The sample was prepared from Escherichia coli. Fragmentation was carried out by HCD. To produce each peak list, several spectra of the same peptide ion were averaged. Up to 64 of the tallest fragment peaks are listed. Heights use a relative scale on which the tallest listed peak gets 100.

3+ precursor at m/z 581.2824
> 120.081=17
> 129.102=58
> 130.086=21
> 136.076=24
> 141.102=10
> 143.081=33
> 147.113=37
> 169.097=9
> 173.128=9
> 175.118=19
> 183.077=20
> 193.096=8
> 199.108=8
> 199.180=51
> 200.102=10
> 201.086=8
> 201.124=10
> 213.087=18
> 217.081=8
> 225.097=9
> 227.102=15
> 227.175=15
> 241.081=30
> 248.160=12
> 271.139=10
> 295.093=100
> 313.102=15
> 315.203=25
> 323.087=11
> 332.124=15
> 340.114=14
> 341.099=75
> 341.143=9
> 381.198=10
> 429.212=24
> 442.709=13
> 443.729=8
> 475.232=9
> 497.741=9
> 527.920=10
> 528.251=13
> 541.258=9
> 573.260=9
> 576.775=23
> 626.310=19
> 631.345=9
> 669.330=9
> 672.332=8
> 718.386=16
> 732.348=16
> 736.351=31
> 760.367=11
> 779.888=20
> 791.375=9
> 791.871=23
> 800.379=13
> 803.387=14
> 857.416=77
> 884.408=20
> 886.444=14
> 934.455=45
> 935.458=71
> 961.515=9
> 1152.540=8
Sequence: AAQY(+57.02)VASHPGEVC(+57.02)PAK
Est. probability: 99%
Other possibilities: -
Modified residues: carbamidomethylation on Y4 and carbamidomethylation on C13; Chemical formula: C75H116N22O24S; Monoisotopic mass: 1740.8254 Da; Share of listed intensity explained: 38%; From protein: Alkyl hydroperoxide reductase C (ahpC, P0AE08); Organism: Escherichia coli; Order taken from the database: G10-V12, P14-A15
Annotation:
- y1-H2O+, 129.102
- y1-NH3+, 130.086
- imm. Y, 136.076
- b2+, 143.081
- y1+, 147.113
- y2-NH3+, 201.124
- b3+, 271.139
- y3+, 315.203
- y8++, 429.212
- y4+, 475.232
- y9++, 497.741
- y10++, 541.258
- b5-NH3+, 573.260
- y11++, 576.775
- y12++, 626.310
- y13++, 736.351
- y7+, 760.367
- y14-H2O++, 791.375
- y14-NH3++, 791.871
- y14++, 800.379
- y8+, 857.416
- y11+, 1152.540